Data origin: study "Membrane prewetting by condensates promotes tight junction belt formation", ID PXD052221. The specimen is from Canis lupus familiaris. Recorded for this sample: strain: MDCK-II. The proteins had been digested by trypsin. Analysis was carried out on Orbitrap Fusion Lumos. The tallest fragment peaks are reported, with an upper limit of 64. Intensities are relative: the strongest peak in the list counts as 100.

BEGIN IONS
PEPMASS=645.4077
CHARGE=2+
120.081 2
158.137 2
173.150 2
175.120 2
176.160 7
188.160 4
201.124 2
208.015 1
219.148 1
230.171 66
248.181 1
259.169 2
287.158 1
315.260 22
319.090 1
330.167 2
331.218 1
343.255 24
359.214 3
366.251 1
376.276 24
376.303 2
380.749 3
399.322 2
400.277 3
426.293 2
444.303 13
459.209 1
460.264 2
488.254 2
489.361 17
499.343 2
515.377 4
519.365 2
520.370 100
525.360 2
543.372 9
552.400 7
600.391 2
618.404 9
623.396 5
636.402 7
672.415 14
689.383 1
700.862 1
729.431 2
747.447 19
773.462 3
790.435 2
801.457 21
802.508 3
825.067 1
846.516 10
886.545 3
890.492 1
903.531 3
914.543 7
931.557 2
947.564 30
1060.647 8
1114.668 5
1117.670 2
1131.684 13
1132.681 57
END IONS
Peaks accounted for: 230.171 -> whole tag, 947.564 -> y(6), 343.255 -> b(1), 376.276 -> y(1), 315.260 -> a(1), 801.457 -> b(5), 747.447 -> y(4), 489.361 -> y(2), 672.415 -> b(4), 444.303 -> b(2), 846.516 -> y(5), 618.404 -> y(3), 543.372 -> b(3), 914.543 -> b(6), 636.402 -> precursor-H2O 2+, 515.377 -> a(3), 886.545 -> a(6), 773.462 -> a(5), 525.360 -> b(3)-H2O, 426.293 -> b(2)-H2O, 330.167 -> internal TVE, 729.431 -> y(4)-H2O, 201.124 -> internal TV, 600.391 -> y(3)-H2O, 459.209 -> internal TVEE
Interpretation: [TMT6plex]-LTVEELK[TMT6plex]
Chance of being right: 50%
Also possible: [TMT6plex]-ITVEELK[TMT6plex] [50%]
Mass alone cannot separate the I and L versions.
Precursor neutral mass: 1288.801 Da